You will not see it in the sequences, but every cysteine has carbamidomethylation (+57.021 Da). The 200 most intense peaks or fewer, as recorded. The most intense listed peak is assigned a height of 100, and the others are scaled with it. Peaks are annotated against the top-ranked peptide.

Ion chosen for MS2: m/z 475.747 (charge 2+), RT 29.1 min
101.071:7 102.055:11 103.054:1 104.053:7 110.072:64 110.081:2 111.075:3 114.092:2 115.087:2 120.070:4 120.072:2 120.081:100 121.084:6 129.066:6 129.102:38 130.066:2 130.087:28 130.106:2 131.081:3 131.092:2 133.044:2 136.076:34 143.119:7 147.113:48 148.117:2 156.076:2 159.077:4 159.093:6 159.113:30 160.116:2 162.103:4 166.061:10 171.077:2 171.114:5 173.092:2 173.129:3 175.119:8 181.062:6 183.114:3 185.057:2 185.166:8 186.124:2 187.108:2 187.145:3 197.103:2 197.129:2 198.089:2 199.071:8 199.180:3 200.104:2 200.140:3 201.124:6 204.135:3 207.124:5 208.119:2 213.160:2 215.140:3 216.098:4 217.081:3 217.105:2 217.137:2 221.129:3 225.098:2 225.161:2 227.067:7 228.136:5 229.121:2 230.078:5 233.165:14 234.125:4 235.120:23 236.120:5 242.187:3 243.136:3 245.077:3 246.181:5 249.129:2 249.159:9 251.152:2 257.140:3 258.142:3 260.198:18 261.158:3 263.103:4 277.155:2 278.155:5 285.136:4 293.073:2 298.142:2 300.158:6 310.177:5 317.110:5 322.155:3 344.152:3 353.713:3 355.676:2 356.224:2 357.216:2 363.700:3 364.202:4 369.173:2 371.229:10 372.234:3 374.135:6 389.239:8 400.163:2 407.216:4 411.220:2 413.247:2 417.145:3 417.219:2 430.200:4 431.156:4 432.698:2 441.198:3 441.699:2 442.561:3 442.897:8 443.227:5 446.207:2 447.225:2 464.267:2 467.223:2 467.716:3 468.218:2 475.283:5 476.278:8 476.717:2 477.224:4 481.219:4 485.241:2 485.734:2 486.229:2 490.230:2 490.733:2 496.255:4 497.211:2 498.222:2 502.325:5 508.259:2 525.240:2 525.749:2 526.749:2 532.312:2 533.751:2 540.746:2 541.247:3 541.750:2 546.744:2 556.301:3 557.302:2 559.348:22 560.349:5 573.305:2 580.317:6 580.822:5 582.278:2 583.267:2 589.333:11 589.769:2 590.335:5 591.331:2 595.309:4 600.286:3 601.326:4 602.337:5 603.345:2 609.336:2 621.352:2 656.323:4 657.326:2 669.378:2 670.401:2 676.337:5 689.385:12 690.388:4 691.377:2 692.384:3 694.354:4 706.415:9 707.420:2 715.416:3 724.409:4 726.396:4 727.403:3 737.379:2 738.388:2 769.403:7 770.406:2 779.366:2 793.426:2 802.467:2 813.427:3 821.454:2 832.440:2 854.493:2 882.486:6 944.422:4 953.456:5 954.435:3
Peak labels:
| m/z | ion |
|---|---|
| 147.113 | y1 |
| 260.198 | y2 |
| 389.239 | y3 |
| 502.325 | y4 |
| 559.348 | y5 |
| 706.415 | y6 |
| 353.713 | y6++ |
| 245.077 | b2 |
| 129.102 | y1-H2O |
| 130.087 | y1-NH3 |
| 242.187 | y2-H2O |
| 371.229 | y3-H2O |
| 689.385 | y6-NH3 |
| 227.067 | b2-H2O |
| 374.135 | b3-H2O |
| 431.156 | b4-H2O |
| 102.055 | a1 |
| 217.081 | a2 |
| 300.158 | GIE internal |
| 447.225 | FGIE internal |
| 120.081 | imm. F |
| 121.084 | imm. F iso1 |
| 130.106 | y1-H2O iso1 |
| 148.117 | y1 iso1 |
| 372.234 | y3-H2O iso1 |
| 560.349 | y5 iso1 |
| 690.388 | y6-NH3 iso1 |
| 707.420 | y6 iso1 |
Proposed sequence: EDFGIELK
Assignment confidence: 99%
Modified residues: none
Explained intensity: 34%
Backbone bonds with an ion: 6 of 7

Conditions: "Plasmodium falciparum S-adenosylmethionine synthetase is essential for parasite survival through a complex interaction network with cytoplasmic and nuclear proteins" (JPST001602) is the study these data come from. Experimental condition: organism: Plasmodium falciparum; strain: NF54; extract: streptavidin pull-down of biotinylated proteins; method: nanoLC-MS/MS Orbitrap Exploris 480 DDA positive mode. Protein cleavage by trypsin. The fragmentation method was HCD.